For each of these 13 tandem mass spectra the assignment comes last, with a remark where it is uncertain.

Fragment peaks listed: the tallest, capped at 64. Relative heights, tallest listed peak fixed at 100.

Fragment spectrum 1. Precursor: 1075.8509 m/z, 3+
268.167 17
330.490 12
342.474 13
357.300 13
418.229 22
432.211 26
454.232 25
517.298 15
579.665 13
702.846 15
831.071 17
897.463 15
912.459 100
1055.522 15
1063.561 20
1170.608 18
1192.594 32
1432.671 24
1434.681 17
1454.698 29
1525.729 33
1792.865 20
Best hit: LDGASLHFAPM[Oxidation]EFPAVADFEC[Carbamidomethyl]TTALVEAAK as its M+1 isotope
P(correct): 90%
Calculated mass: 3223.5206 Da; Backbone bonds with an ion: 9 of 29; Precursor neutral mass: 3224.531 Da (M+1 peak); Residues the ladder does not order: L1-A4, S5-A9, P10-F13, P14-V16, D18-F19, C21-L25, E27-K30
Fragment matches: 912.459 = b9; 1525.729 = y14; 1192.594 = y11; 1454.698 = y13; 454.232 = internal PAVAD; 1432.671 = b13; 418.229 = y4; 1792.865 = y17; 1063.561 = y10; 268.167 = internal PAV; 1434.681 = y26++; 517.298 = y5

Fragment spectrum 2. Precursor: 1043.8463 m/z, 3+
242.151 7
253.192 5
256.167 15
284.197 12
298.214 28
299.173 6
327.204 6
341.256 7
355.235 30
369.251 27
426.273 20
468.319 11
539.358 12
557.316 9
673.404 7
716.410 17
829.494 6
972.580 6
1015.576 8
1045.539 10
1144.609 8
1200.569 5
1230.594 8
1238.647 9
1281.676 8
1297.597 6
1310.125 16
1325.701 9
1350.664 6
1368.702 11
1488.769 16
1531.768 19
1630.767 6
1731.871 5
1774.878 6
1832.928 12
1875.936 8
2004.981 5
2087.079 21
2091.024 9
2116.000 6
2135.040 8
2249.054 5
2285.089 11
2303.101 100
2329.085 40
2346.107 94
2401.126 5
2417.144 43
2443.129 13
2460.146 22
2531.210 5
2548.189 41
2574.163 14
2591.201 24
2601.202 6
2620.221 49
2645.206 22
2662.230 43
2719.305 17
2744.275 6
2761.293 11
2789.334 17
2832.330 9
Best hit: LAIAVAMNPDEETGSVYSHEWIGELAK[Carbamyl]R
P(correct): 80%
Competing matches: anything else (confidence 20%)
Precursor neutral mass: 3128.517 Da
Fragment matches: 2346.107 = y20; 2662.230 = y23; 2329.085 = y20-NH3; 355.235 = internal AIAV; 298.214 = b3; 369.251 = b4; 2591.201 = y22; 2460.146 = y21; 2645.206 = y23-NH3; 1531.768 = y12; 716.410 = y6; 256.167 = internal AIA; 2574.163 = y22-NH3; 2443.129 = y21-NH3; 539.358 = b6; 284.197 = internal IAV; 1368.702 = y11; 2761.293 = y24; 468.319 = b5; 2832.330 = y25; 1144.609 = y9; 1281.676 = y10; 1015.576 = y8; 1875.936 = y16; 341.256 = a4; 242.151 = internal AVA; 829.494 = y7; 2744.275 = y24-NH3; 1774.878 = y15; 2116.000 = y18-H2O; 2249.054 = y19; 2004.981 = y17

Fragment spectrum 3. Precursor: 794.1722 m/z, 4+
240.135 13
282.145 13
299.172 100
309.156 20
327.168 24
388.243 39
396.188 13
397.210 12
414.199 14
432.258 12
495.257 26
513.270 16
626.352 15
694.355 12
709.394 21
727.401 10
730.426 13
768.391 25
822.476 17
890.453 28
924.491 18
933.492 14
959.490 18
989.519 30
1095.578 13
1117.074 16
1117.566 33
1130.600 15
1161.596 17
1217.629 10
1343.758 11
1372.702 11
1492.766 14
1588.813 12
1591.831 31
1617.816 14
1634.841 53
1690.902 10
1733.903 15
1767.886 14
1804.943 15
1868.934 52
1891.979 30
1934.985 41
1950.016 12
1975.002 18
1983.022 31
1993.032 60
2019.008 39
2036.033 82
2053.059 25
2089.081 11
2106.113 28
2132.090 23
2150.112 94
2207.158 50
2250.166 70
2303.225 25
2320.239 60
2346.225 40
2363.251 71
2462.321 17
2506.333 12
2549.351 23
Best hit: no confident match
Precursor neutral mass: 3172.660 Da

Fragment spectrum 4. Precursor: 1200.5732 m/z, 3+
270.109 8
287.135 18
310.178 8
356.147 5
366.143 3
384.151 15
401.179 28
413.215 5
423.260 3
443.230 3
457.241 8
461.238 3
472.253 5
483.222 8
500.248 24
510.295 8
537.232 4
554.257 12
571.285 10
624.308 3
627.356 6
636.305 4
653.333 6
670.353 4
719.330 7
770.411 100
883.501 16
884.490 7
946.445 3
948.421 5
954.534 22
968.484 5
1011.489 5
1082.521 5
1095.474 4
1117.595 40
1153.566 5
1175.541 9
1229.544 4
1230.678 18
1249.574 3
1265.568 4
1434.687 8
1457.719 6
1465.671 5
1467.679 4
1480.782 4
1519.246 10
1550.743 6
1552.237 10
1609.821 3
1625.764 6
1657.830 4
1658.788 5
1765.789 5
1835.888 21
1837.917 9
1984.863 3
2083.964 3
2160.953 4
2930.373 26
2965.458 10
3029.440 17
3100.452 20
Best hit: DK[Carbamyl]NVAVFDTAFHQTM[Oxidation]PEESYLYALPYSLYK
P(correct): 90%
Calculated mass: 3598.6966 Da; Precursor error: +0.3 ppm; Backbone bonds with an ion: 15 of 29; Protein's organism: Enterobacter cloacae; Precursor neutral mass: 3598.698 Da; Residues the ladder does not order: D1-K2, F7-E17, S19-Y20, P25-Y26, Y29-K30
Fragment matches: 770.411 = y6; 1117.595 = y9; 401.179 = b3; 2930.373 = y24; 500.248 = b4; 954.534 = y8; 3100.452 = y26; 287.135 = b2; 1230.678 = y10; 3029.440 = y25; 883.501 = y7; 384.151 = b3-NH3; 554.257 = b5-NH3; 571.285 = b5; 310.178 = y2; 270.109 = b2-NH3; 483.222 = b4-NH3; 510.295 = y4; 719.330 = internal PEESYL; 1550.743 = y26++; 653.333 = b6-NH3; 1465.671 = y24++; 356.147 = internal PEE; 472.253 = a4; 670.353 = b6; 1480.782 = y12; 1095.474 = b19-NH3++; 423.260 = y3; 624.308 = internal PYSLY; 461.238 = internal LPYS; 1609.821 = y13

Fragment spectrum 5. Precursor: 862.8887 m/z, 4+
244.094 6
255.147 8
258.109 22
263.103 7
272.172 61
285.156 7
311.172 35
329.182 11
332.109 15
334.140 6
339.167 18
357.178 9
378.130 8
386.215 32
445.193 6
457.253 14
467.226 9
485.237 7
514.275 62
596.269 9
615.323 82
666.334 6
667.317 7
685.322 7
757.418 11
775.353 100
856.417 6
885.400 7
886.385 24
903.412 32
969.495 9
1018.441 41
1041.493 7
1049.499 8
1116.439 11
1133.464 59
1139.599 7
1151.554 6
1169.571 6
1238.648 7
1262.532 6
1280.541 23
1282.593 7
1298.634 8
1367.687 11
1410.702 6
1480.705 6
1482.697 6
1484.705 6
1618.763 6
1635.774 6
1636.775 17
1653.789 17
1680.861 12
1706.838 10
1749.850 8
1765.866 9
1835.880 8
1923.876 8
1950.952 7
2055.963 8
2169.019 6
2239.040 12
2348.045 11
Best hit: EAGVQEADFLAHVDK[Carbamyl]LSEDAFDDQC[Carbamidomethyl]TGANPR
P(correct): 90%
Calculated mass: 3447.5273 Da; Precursor error: -0.5 ppm; Backbone bonds with an ion: 17 of 30; Precursor neutral mass: 3447.526 Da; Residues the ladder does not order: E1-G3, E6-A7, D8-D14, L16-D19, P30-R31
Fragment matches: 775.353 = y7; 615.323 = y6; 514.275 = y5; 272.172 = y2; 1133.464 = y10; 1018.441 = y9; 903.412 = y8; 386.215 = y3; 886.385 = y8-NH3; 1280.541 = y11; 258.109 = b3; 339.167 = b4-H2O; 1636.775 = b15-NH3; 1653.789 = b15; 332.109 = internal SED; 457.253 = y4; 1116.439 = y10-NH3; 329.182 = a4; 467.226 = b5-H2O; 357.178 = b4; 596.269 = b6-H2O; 1749.850 = b16-NH3; 378.130 = internal FDD; 255.147 = y2-NH3; 1049.499 = b19++; 285.156 = internal GVQ; 263.103 = internal DF; 885.400 = y8-H2O; 685.322 = b7; 485.237 = b5; 2169.019 = b20; 1482.697 = b14; 1635.774 = b15-H2O; 445.193 = internal LSED; 1262.532 = y11-H2O; 244.094 = internal DQ; 334.140 = internal ADF

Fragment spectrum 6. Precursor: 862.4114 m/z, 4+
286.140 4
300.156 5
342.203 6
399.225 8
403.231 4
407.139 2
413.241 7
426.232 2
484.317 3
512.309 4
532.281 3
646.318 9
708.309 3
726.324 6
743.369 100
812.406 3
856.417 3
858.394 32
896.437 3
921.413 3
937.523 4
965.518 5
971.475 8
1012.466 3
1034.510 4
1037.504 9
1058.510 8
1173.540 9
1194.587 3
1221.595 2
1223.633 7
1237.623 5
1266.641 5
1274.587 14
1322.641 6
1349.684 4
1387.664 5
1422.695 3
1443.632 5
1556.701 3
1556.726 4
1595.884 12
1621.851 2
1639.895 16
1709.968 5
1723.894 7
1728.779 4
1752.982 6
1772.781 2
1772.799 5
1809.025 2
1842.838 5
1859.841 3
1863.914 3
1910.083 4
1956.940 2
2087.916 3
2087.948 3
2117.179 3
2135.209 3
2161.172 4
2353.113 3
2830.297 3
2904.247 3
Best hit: unknown
Precursor neutral mass: 3445.616 Da

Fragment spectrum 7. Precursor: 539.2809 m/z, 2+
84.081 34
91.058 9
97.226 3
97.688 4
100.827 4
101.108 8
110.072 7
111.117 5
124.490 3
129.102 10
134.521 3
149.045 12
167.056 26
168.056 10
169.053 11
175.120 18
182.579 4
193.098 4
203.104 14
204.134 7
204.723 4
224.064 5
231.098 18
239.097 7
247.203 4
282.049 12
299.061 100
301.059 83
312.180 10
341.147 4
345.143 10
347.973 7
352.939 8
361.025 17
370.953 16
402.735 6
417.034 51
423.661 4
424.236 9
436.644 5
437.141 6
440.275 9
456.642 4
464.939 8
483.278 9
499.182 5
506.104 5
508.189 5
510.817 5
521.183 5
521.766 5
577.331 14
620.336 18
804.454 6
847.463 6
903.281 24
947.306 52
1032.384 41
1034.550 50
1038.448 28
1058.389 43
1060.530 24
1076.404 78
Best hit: TENIHK[Carbamyl]HR
P(correct): 35%
Competing matches: anything else (confidence 65%)
Precursor neutral mass: 1076.547 Da
Fragment matches: 175.120 = y1; 231.098 = b2; 620.336 = y4; 203.104 = a2; 312.180 = y2; 345.143 = b3; 483.278 = y3; 424.236 = y6++; 110.072 = Imm-H; 847.463 = y6

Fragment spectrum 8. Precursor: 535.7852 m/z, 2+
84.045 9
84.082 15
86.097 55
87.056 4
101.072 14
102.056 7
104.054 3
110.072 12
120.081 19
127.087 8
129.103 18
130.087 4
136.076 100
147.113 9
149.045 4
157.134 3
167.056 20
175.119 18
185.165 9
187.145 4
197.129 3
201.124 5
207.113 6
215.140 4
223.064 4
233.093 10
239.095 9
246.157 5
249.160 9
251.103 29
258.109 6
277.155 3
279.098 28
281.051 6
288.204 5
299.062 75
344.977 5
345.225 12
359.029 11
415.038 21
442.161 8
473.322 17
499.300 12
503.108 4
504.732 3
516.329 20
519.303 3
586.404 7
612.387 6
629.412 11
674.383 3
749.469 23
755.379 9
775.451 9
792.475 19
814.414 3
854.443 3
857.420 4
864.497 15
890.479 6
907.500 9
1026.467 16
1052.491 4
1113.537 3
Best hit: YDYIK[Carbamyl]VAR
P(correct): 90%
Calculated mass: 1069.5556 Da; Precursor error: +0.2 ppm; Backbone bonds with an ion: 7 of 7; Precursor neutral mass: 1069.556 Da; Residues the ladder does not order: none
Fragment matches: 136.076 = Imm-Y; 86.097 = Imm-L/I; 251.103 = a2; 279.098 = b2; 516.329 = y4; 792.475 = y6; 175.119 = y1; 499.300 = y4-NH3; 345.225 = y3; 629.412 = y5; 907.500 = y7; 775.451 = y6-NH3; 249.160 = internal YI-CO; 442.161 = b3; 612.387 = y5-NH3; 890.479 = y7-NH3; 246.157 = y2; 277.155 = internal YI

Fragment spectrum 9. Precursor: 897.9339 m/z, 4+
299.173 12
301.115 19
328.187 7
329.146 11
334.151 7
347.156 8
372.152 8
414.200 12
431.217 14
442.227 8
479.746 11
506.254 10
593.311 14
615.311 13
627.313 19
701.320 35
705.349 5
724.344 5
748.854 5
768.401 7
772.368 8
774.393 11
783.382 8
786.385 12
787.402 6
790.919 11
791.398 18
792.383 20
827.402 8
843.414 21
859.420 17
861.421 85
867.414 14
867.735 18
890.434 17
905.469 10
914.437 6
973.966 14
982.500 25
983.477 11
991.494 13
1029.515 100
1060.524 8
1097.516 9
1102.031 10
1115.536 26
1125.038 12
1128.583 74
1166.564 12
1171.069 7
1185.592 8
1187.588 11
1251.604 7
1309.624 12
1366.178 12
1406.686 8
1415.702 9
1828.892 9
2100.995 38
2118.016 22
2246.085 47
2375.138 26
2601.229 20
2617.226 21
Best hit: YAGRPASASPAVGYM[Oxidation]SVHQK[Carbamyl]QQQDLVNDALNVD
P(correct): 35%
Competing matches: anything else (confidence 65%)
Precursor neutral mass: 3587.706 Da
Fragment matches: 1029.515 = b11; 861.421 = b9; 1128.583 = b12; 2246.085 = b21; 2100.995 = b20-NH3; 2118.016 = b20; 843.414 = b9-H2O; 2617.226 = b24; 301.115 = internal NDA; 859.420 = y8; 593.311 = b13++; 973.966 = b19++; 431.217 = b9++; 414.200 = internal NDAL; 299.173 = internal ALN; 479.746 = b10++; 1187.588 = b22++; 774.393 = b8; 329.146 = y3-H2O; 506.254 = b11-H2O++; 347.156 = y3; 372.152 = internal QQD; 1185.592 = b13; 1406.686 = b26-NH3++; 442.227 = y4-H2O; 328.187 = internal DLV; 1251.604 = b23++

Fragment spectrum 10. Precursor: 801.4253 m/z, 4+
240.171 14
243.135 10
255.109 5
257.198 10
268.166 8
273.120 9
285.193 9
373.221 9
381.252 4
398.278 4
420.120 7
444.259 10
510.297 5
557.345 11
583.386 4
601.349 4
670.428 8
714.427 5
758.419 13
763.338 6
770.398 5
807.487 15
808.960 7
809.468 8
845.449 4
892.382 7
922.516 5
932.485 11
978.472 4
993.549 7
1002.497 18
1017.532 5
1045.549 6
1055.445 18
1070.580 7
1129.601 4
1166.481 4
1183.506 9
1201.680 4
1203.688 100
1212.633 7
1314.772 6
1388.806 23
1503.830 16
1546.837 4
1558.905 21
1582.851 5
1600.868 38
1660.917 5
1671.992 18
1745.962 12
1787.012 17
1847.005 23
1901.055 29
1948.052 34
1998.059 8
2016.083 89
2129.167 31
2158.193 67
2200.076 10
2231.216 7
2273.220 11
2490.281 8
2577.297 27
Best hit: [Carbamyl]-KILEVSGC[Carbamidomethyl]DPLTTELDGKPLADHLLAPTR
P(correct): 65%
Competing matches: K[Carbamyl]ILEVSGC[Carbamidomethyl]DPLTTELDGKPLADHLLAPTR (confidence 25%)
These differ only in where the modification sits.
Protein's organism: Enterobacter cloacae; Precursor neutral mass: 3201.672 Da
Fragment matches (top candidate): 1203.688 = y11; 2158.193 = y20; 1948.052 = y18; 2577.297 = y24; 1847.005 = y17; 1388.806 = y13; 1503.830 = y14; 807.487 = y7; 758.419 = y21+++; 1745.962 = y16; 2273.220 = y21; 557.345 = y5; 243.135 = internal LE; 257.198 = a2; 444.259 = y4; 373.221 = y3; 285.193 = b2; 2490.281 = y23; 268.166 = b2-NH3; 670.428 = y6; 809.468 = y15++ isotope; 993.549 = y9; 420.120 = internal SGC[Carbamidomethyl]D; 808.960 = y15++; 1314.772 = y12-NH3; 922.516 = y8; 510.297 = b4-NH3; 398.278 = b3; 381.252 = b3-NH3

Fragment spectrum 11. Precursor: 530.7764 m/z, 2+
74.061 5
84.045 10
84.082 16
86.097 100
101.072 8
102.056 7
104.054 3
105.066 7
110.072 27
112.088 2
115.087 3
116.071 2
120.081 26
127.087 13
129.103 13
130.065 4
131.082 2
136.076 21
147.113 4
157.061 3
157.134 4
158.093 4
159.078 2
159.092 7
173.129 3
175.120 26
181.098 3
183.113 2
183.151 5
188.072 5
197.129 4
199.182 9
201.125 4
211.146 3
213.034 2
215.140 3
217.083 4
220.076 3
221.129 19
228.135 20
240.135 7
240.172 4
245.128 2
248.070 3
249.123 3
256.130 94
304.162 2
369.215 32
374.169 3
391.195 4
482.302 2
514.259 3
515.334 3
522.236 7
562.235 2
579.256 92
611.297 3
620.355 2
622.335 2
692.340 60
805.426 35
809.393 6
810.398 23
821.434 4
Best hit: [Formyl]-GAVLIGMSER
P(correct): 85%
Competing matches: anything else (confidence 15%)
Calculated mass: 1059.5383 Da; Precursor error: -0.0 ppm; Backbone bonds with an ion: 8 of 9; Precursor neutral mass: 1059.538 Da; Residues the ladder does not order: G1-A2
Fragment matches: 86.097 = Imm-L/I; 256.130 = b3; 579.256 = y5; 692.340 = y6; 805.426 = y7; 369.215 = b4; 175.120 = y1; 228.135 = a3; 84.045 = Imm-E-H2O; 522.236 = y4; 102.056 = Imm-E; 391.195 = y3; 158.093 = y1-NH3; 217.083 = internal SE; 104.054 = Imm-M; 374.169 = y3-NH3; 157.061 = b2; 482.302 = b5; 304.162 = y2; 112.088 = Imm-R-NH3; 562.235 = y5-NH3

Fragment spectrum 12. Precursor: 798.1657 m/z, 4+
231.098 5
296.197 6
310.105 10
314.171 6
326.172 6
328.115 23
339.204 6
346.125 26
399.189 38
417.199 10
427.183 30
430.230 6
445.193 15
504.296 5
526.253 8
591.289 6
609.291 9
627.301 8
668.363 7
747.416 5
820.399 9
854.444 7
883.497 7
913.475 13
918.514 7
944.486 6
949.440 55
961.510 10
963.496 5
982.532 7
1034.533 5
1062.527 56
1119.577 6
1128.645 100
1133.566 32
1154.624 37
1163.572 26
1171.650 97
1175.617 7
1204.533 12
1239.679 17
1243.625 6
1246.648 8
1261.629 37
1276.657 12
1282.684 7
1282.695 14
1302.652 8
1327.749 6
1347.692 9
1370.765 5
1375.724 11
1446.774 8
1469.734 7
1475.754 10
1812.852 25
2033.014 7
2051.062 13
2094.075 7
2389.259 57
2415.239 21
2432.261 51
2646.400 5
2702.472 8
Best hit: ETDVVTLPIQHDSAAELAQPLDVKDWK[Carbamyl]K
P(correct): 35%
Competing matches: anything else (confidence 65%)
Precursor neutral mass: 3188.634 Da
Fragment matches: 1171.650 = y9; 2432.261 = y21; 1154.624 = y9-NH3; 427.183 = b4-H2O; 346.125 = b3; 328.115 = b3-H2O; 2415.239 = y21-NH3; 445.193 = b4; 961.510 = y7; 417.199 = a4; 526.253 = b5-H2O; 627.301 = b6-H2O; 1282.684 = y10-NH3; 668.363 = internal PLDVKD; 2094.075 = y18; 326.172 = internal PLD; 339.204 = internal PIQ; 591.289 = internal PIQHD; 944.486 = y7-NH3; 314.171 = internal DVV; 504.296 = y3; 2646.400 = y23; 747.416 = y5; 231.098 = b2

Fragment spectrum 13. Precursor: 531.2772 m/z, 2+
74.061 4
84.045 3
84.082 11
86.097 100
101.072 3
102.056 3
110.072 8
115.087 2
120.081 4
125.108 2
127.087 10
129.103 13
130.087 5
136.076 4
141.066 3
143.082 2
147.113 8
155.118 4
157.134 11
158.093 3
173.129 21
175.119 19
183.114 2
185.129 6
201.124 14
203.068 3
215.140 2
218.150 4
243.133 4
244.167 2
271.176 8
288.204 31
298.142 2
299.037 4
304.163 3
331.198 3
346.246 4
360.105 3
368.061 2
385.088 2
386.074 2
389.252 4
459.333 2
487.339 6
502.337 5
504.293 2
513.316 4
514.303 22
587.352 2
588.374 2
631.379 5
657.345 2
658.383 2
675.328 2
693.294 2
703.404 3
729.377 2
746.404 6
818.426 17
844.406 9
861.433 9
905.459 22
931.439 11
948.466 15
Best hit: LSDDELK[Carbamyl]AK
P(correct): 90%
Calculated mass: 1060.5401 Da; Precursor error: -0.2 ppm; Backbone bonds with an ion: 8 of 8; Precursor neutral mass: 1060.540 Da; Residues the ladder does not order: none
Fragment matches: 86.097 = Imm-L/I; 173.129 = a2; 948.466 = y8; 201.124 = b2; 129.103 = y1-H2O; 84.082 = Imm-K-NH3; 931.439 = y8-NH3; 844.406 = b7; 861.433 = y7; 147.113 = y1; 746.404 = y6; 502.337 = y4; 130.087 = y1-NH3; 631.379 = y5; 389.252 = y3; 218.150 = y2; 243.133 = internal EL; 102.056 = Imm-E; 84.045 = Imm-E-H2O; 360.105 = internal DDE; 203.068 = internal SD; 729.377 = y6-NH3; 183.114 = b2-H2O; 298.142 = b3-H2O; 215.140 = internal EL-CO

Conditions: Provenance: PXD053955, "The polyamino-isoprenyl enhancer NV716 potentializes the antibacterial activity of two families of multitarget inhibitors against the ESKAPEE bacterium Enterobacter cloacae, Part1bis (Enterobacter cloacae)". The sample is from Enterobacter cloacae. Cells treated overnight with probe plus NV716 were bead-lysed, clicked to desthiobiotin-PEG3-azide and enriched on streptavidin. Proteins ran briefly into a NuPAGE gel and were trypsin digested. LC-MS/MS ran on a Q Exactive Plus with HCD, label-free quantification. The digestion used trypsin. Recorded on Q Exactive Plus. Fragment peaks have been charge-reduced to 1+ wherever their charge could be determined.